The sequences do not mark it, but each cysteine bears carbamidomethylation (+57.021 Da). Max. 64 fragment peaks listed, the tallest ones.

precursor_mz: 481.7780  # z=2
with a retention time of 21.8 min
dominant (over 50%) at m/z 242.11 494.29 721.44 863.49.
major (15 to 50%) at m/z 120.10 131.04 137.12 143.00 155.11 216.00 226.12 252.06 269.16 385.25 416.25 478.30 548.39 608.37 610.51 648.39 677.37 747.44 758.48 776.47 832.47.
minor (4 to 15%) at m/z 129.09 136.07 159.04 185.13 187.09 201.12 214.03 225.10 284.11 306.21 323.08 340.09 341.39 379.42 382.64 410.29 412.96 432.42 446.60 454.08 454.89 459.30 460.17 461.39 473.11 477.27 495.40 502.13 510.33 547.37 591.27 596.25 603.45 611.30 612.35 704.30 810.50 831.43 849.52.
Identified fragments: y1 +K[+8.0142] (155.11), y2 +N (269.16), y4 +PQ (494.29), y5 +N (608.37), y6 +I (721.44), y7 +Q (849.52), b2 +IQ (242.11), y1-H2O (137.12), y4-NH3 (477.27), y5-NH3 (591.27), y7-NH3 (832.47), b2-NH3 (225.10), b6-NH3 (677.37), y4 M+1 (495.40)
Best match: IQINPQNK[+8.0142], probability 0.99
Chemical formula: C35[13C]6H71N11[15N]2O13
Calculated mass: 961.5436 Da
Error: -2.3 ppm
Matched intensity: 39%
Bonds covered: 6 of 7
Species: Homo sapiens
Precursor neutral mass: 961.541 Da

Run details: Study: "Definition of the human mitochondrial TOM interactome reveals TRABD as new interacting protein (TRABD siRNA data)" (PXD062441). The sample originates from Homo sapiens. Protein digestion was performed with trypsin. Spectra from Orbitrap Ascend, fragmentation method HCD. Expect fragment mass errors of up to 0.5 m/z.